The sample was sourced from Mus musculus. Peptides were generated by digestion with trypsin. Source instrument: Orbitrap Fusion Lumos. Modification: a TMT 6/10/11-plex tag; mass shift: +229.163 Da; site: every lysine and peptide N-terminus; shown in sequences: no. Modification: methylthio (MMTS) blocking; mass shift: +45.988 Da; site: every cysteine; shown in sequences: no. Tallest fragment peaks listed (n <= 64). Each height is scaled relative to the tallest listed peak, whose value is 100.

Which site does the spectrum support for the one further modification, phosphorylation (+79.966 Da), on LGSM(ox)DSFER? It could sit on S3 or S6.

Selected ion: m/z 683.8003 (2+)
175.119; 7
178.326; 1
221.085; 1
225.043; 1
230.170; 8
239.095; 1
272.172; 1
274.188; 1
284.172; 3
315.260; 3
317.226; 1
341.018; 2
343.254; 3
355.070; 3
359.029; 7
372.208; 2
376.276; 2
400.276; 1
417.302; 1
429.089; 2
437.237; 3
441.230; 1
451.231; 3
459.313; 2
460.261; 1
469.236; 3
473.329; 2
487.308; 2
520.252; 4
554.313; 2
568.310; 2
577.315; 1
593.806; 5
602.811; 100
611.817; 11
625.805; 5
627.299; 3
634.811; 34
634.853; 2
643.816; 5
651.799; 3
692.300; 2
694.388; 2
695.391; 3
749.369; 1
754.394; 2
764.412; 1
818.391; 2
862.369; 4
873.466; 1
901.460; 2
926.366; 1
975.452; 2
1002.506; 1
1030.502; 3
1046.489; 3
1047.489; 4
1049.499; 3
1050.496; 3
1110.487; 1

S6 is the modified position, so the peptide reads LGSM(ox)DS(ph)FER. Ion(s) b3 at 487.308 and b5 at 749.369: match for S6, no match for S3.

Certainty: 0.99
Labelled peaks: 175.119: y1, 230.170: intact tag, 315.260: a1, 343.254: b1, 400.276: b2, 451.231: y3, 459.313: a3, 487.308: b3, 520.252: y4-H3PO4, 634.811: parent-H3PO4²⁺, 651.799: parent-CH4SO²⁺, 749.369: b5, 818.391: b6-H3PO4, 926.366: y8-H3PO4